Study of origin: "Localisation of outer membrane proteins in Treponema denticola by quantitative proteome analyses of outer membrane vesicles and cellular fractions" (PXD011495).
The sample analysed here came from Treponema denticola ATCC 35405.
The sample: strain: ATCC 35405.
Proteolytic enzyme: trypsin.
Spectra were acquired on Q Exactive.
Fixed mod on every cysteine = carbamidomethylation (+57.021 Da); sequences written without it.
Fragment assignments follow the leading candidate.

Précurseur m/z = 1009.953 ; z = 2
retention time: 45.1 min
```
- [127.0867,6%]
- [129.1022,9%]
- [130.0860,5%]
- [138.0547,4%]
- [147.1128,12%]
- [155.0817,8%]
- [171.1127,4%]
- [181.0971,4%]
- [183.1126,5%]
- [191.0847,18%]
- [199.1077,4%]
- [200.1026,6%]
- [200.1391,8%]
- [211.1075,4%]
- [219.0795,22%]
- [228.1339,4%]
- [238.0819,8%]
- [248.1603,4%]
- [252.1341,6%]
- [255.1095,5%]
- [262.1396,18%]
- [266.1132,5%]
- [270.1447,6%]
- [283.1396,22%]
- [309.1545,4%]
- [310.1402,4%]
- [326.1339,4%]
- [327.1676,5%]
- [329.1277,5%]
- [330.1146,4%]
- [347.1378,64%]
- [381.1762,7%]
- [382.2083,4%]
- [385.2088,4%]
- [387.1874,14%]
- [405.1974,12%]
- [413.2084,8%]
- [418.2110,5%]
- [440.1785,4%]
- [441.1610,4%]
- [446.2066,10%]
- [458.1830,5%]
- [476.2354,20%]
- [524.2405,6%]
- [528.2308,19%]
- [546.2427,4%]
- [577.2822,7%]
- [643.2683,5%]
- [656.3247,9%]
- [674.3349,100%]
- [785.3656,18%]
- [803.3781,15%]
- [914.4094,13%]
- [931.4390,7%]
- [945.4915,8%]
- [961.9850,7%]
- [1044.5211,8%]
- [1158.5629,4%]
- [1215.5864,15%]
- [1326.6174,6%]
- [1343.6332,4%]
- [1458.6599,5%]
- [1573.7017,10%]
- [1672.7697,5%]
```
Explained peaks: 147.1128 y1, 262.1396 y2, 405.1974 y3, 476.2354 y4, 577.2822 y5, 674.3349 y6, 803.3781 y7, 931.4390 y8, 1044.5211 y9, 1158.5629 y10, 1215.5864 y11, 1343.6332 y12, 1458.6599 y13, 1573.7017 y14, 1672.7697 y15, 219.0795 b2, 347.1378 b3, 446.2066 b4, 129.1022 y1-H2O, 130.0860 y1-NH3, 387.1874 y3-H2O, 656.3247 y6-H2O, 785.3656 y7-H2O, 914.4094 y8-NH3, 1326.6174 y12-NH3, 155.0817 b2-CH4SO, 283.1396 b3-CH4SO, 329.1277 b3-H2O, 330.1146 b3-NH3, 382.2083 b4-CH4SO, 191.0847 a2, 418.2110 a4, 171.1127 PT-CO internal, 181.0971 PT-H2O internal, 199.1077 PT internal, 200.1026 AQ internal, 200.1391 QV-CO internal, 228.1339 QV internal, 252.1341 PTA-H2O internal, 270.1447 PTA internal, 528.2308 PTAE(me)D internal
Possible sequences:
  M(ox)AQVDDQGNLQEPTAE(me)DK, 90%
Elemental formula: C81H131N23O35S
Calculated mass: 2017.8899 Da
Intensity explained: 82%
Cleavages seen: 16 of 17
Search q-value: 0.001
Organism: Treponema denticola
Measured neutral mass: 2017.891 Da